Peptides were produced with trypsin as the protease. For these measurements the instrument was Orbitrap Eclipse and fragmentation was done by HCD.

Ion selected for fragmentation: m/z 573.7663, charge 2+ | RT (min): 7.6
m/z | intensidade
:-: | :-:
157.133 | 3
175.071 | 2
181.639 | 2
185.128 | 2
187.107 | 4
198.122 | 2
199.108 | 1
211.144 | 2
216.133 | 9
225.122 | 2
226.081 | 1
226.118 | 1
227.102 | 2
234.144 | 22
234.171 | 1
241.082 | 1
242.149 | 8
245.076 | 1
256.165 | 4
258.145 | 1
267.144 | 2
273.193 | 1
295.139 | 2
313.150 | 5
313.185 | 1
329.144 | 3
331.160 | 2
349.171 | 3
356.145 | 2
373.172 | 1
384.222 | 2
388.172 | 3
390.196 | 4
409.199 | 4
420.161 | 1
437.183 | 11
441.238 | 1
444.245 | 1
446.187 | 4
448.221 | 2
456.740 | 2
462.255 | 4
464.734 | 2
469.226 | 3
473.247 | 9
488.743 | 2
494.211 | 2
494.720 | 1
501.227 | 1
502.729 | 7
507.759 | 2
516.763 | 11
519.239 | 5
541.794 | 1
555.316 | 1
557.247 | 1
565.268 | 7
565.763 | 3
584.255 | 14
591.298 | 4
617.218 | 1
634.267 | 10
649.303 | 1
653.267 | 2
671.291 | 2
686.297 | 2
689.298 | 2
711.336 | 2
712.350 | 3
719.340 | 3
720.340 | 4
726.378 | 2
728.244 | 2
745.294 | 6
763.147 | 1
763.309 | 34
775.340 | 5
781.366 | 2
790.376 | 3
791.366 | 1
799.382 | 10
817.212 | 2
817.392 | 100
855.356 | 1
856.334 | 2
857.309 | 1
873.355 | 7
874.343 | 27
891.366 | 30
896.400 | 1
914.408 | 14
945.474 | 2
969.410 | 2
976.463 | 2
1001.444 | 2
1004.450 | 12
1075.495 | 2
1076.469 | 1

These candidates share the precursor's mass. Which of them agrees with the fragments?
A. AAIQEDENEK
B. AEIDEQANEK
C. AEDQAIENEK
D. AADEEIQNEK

Best fit: A
How many b and y ions does each candidate match? 11 for A, 3 for B, 3 for C and 4 for D.

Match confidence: 99%
Marked peaks: b3 256.165, y2-H2O 258.145, int. AIQ 313.185, y3-NH3 373.172, b4 384.222, y3 390.196, y7-H2O^2+ 437.183, y7^2+ 446.187, y8-NH3^2+ 494.211, y4-H2O 501.227, y8^2+ 502.729, y4 519.239, y5 634.267, y6-H2O 745.294, y6 763.309, y7-H2O 873.355, y7-NH3 874.343, y7 891.366, y8 1004.450, y9 1075.495